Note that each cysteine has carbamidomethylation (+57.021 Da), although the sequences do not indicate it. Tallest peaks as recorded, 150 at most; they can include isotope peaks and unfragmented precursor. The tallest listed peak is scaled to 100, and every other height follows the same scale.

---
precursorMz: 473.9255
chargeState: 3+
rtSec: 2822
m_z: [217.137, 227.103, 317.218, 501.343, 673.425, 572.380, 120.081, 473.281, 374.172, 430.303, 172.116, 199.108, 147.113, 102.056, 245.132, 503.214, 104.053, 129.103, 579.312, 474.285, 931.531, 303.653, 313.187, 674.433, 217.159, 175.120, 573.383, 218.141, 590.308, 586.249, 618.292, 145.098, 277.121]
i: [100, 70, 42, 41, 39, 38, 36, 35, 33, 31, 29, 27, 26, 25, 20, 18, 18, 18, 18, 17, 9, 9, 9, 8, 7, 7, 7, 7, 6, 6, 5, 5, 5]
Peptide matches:
1) MLPEFETAALGLK, 0.99
Chemical formula: C65H106N14O19S; Monoisotopic mass: 1418.7479 Da; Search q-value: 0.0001; Order not fixed by the main ion series: M1-L2, P3-F5, G11-L12
Explained peaks: imm(E) 102.056; imm(M) 104.053; imm(F) 120.081; y_1-H2O+ 129.103; y_1+ 147.113; PE-CO internal 199.108; a_2+ 217.137; a_2+ isotope 218.141; PE internal 227.103; b_2+ 245.132; EF internal 277.121; AALG internal 313.187; y_3+ 317.218; PEF internal 374.172; y_4+ 430.303; y_5+ 501.343; PEFE internal 503.214; y_6+ 572.380; y_6+ isotope 573.383; y_11-H2O++ 579.312; b_5+ 618.292; y_7+ 673.425; y_7+ isotope 674.433; y_9-H2O+ 931.531

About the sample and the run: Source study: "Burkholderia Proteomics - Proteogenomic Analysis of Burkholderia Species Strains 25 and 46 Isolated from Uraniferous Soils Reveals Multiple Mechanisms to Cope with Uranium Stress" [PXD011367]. The sample was prepared from Burkholderia sp. H5.7(2011). Experimental condition: strain: SRS-46; genome: SAMN08567954; material: cells; treatment: untreated (no uranium); dose: 0 µM uranium; time: 1 day; medium: 4 M medium with 0.04% yeast extract. Proteins were proteolysed with trypsin. The experiment used Q Exactive as its mass spectrometer.